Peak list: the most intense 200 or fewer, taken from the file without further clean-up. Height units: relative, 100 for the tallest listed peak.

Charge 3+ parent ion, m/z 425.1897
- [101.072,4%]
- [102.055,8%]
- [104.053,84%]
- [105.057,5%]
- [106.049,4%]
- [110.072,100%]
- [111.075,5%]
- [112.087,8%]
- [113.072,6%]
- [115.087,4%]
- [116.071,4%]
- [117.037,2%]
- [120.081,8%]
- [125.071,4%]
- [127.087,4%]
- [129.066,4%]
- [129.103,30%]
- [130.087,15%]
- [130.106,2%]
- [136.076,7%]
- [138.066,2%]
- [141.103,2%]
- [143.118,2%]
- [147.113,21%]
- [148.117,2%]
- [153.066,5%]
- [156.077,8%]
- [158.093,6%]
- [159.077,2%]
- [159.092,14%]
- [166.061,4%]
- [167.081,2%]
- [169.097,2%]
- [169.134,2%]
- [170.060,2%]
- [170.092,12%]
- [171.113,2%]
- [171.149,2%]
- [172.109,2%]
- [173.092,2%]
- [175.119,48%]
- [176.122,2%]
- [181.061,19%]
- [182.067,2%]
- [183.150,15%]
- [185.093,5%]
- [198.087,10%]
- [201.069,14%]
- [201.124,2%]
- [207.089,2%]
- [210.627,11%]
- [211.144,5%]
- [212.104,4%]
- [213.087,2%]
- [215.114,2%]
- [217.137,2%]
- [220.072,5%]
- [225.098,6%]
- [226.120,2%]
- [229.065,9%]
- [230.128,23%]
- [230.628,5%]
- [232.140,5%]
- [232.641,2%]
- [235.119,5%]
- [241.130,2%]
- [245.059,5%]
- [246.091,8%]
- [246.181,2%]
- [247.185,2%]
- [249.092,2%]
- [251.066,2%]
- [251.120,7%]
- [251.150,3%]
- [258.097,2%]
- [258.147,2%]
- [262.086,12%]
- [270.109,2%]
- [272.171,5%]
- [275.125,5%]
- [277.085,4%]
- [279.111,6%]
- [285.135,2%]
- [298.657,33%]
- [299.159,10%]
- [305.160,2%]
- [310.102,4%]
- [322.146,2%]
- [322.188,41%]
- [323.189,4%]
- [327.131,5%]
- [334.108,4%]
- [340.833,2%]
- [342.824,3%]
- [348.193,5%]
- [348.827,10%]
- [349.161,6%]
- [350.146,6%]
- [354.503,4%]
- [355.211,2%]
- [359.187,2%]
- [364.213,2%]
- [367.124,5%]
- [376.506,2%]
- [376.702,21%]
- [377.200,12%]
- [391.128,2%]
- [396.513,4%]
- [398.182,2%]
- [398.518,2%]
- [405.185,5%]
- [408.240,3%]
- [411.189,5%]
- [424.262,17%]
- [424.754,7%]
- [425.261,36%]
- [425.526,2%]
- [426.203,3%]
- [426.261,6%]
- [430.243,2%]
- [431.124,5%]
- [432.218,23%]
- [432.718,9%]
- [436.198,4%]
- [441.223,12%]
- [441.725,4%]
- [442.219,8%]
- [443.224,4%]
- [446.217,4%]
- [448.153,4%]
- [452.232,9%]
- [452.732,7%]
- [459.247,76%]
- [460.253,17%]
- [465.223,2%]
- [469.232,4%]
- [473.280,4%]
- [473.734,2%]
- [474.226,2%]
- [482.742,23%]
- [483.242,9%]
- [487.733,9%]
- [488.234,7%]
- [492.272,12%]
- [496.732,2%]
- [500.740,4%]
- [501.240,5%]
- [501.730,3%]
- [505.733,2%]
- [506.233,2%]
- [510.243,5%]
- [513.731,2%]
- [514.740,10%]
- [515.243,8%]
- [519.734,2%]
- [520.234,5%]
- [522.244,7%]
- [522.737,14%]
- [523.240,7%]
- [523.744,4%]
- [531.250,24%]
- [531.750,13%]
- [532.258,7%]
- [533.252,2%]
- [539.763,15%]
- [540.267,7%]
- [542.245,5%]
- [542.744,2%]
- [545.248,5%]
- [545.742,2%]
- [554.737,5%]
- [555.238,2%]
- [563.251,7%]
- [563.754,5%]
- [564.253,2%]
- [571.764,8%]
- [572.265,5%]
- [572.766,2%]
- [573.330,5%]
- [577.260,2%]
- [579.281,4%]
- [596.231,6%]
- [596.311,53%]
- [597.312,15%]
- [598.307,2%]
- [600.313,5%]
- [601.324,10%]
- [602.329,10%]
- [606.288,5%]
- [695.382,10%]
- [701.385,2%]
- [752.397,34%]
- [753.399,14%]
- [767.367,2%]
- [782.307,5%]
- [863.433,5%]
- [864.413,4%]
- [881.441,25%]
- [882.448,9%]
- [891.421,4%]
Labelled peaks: 110.07 immonium H; 104.05 immonium M; 459.25 y3; 596.31 y4; 175.12 y1; 322.19 y2; 752.40 y6; 298.66 y4²⁺; 881.44 y7; 482.74 y8-CH4SO²⁺; 432.22 y7-H2O²⁺; 230.13 y3²⁺; 376.70 y6²⁺; 460.25 y3 isotope; 539.76 y9-CH4SO²⁺; 597.31 y4 isotope; 753.40 y6 isotope; 441.22 y7²⁺; 377.20 y6²⁺ isotope; 262.09 int NM(ox); 695.38 y5; 299.16 y4²⁺ isotope; 514.74 y8²⁺; 483.24 y8-CH4SO²⁺ isotope; 229.07 b2-NH3; 432.72 y7-H2O²⁺ isotope; 882.45 y7 isotope; 102.06 immonium E; 571.76 y9²⁺; 442.22 y3-NH3; 515.24 y8²⁺ isotope; 120.08 immonium F; 112.09 immonium R-NH3; 246.09 b2; 563.25 y9-NH3²⁺; 540.27 y9-CH4SO²⁺ isotope; 158.09 y1-NH3; 275.13 int HH; 111.08 immonium H isotope; 863.43 y7-H2O; 348.19 y5²⁺; 572.27 y9²⁺ isotope; 563.75 y9-NH3²⁺ isotope; 230.63 y3²⁺ isotope; 105.06 immonium M isotope; 579.28 y4-NH3; 277.09 int M(ox)E; 448.15 int NM(ox)EG; 441.73 y7²⁺ isotope; 323.19 y2 isotope; 443.22 y3-NH3 isotope; 334.11 int M(ox)EG; 864.41 y7-NH3; 285.14 int HF; 249.09 int M(ox)E-CO; 176.12 y1 isotope; 505.73 y8-H2O²⁺; 305.16 y2-NH3; 564.25 y9-NH3²⁺ 2nd isotope; 506.23 y8-H2O²⁺ isotope; 391.13 int NM(ox)E; 572.77 y9²⁺ 2nd isotope
Leading candidate: MNM(ox)EGVHHFR, 95%
Modified residues: oxidation on M3 | Calculated mass: 1272.5492 Da | Share of listed intensity explained: 55% | Backbone bonds with an ion: 9 of 9 | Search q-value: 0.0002 | Measured neutral mass: 1272.547 Da | Residues whose order the peaks leave open: none

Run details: The protease used was trypsin. The instrument in this experiment was Q Exactive.